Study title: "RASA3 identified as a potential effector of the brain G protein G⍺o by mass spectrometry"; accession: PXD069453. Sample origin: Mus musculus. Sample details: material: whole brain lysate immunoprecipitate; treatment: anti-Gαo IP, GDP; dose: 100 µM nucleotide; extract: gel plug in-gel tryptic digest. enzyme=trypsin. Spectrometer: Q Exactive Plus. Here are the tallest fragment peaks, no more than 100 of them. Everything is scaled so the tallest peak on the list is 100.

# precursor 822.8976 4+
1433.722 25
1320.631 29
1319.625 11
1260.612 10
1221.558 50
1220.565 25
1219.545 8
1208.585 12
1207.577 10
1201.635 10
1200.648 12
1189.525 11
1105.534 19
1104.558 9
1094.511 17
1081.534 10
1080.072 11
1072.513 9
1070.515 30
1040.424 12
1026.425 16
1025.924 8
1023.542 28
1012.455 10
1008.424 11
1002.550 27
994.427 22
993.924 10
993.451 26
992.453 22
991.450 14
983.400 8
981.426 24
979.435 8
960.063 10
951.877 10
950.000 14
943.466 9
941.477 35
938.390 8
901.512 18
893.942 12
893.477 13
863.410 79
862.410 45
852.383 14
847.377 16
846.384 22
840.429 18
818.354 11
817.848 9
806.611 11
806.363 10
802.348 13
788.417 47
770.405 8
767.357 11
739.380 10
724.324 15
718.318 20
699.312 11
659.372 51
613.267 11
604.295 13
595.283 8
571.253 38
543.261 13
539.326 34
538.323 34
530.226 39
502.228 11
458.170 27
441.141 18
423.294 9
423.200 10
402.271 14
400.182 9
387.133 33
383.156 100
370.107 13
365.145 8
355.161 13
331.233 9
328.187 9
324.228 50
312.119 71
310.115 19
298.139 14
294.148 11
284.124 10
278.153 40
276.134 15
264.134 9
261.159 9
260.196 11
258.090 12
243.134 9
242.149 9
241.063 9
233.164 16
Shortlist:
1) [-17.0265]-QAEAFLNNQEYVLAHTEM[+15.9949]PTTLEGAEAAIK (confidence 0.90)
Formula: C144H222N36O50S; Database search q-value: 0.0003; Protein: Spectrin beta chain, non-erythrocytic 1 (Sptbn1, Q62261); Residues: 1180-1209; Taxon: Mus musculus; Measured neutral mass: 3287.561 Da; Stretches of unproven order: Q1-E3, L6-M18, P19-T20, T21-L22, G24-E26, I29-K30
Peak assignments:
y2	260.196
a3	284.124
b3	312.119
y3	331.233
a4	355.161
b4-18	365.145
b4	383.156
y4	402.271
a5	502.228
b5	530.226
y7	659.372
y8-18	770.405
y8	788.417
y18-17(2+)	941.477
y10	1002.550
y12	1200.648